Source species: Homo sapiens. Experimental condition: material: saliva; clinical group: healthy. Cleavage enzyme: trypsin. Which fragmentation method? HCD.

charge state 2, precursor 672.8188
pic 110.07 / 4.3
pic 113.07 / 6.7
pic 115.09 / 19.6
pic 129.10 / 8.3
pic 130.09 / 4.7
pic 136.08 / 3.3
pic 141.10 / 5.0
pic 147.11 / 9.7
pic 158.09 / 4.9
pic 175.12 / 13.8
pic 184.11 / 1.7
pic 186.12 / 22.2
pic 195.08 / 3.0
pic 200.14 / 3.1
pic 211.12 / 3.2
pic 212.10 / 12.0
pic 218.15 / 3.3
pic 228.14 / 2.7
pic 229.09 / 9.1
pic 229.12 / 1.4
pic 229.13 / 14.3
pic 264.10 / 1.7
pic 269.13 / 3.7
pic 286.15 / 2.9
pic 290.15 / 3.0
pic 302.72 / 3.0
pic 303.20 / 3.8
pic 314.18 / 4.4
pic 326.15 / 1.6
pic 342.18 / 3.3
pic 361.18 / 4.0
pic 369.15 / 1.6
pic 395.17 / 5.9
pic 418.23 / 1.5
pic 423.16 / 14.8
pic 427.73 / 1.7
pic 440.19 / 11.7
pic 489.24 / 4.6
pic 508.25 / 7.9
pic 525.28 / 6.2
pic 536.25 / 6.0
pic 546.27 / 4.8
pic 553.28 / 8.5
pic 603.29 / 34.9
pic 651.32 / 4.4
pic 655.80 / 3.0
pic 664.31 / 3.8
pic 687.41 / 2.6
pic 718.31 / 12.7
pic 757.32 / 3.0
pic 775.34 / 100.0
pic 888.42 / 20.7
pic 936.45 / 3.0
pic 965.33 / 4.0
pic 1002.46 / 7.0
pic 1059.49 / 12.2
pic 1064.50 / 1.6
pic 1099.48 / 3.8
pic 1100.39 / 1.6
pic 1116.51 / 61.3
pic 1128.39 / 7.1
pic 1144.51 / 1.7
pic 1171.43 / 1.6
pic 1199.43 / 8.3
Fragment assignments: 175.12 [y1], 290.15 [y2], 361.18 [y3], 489.24 [y5], 546.27 [y6], 603.29 [y7], 718.31 [y8], 775.34 [y9], 888.42 [y10], 1002.46 [y11], 1059.49 [y12], 1116.51 [y13], 229.13 [b2], 286.15 [b3], 158.09 [y1-NH3], 757.32 [y9-H2O], 1099.48 [y13-NH3], 211.12 [b2-H2O], 212.10 [b2-NH3], 269.13 [b3-NH3], 326.15 [b4-NH3], 440.19 [b5-NH3], 553.28 [b6-NH3], 664.31 [parent-NH3^2+], 200.14 [int. NI-CO], 228.14 [int. NI], 229.09 [int. GGN], 342.18 [int. GGNI]
Top hit: AR(cit)GGNIGDGGGAADR
Chance of being right: 99%
Also possible: n/a
PTMs: citrullination on R2
Calculated mass: 1343.6178 Da
Cleavages seen: 12 of 14
From protein: Transitional endoplasmic reticulum ATPase (VCP, P55072)
Residues: 585-599
Protein's organism: Homo sapiens
Measured neutral mass: 1343.623 Da
Stretches of unproven order: A1-R2, G11-A12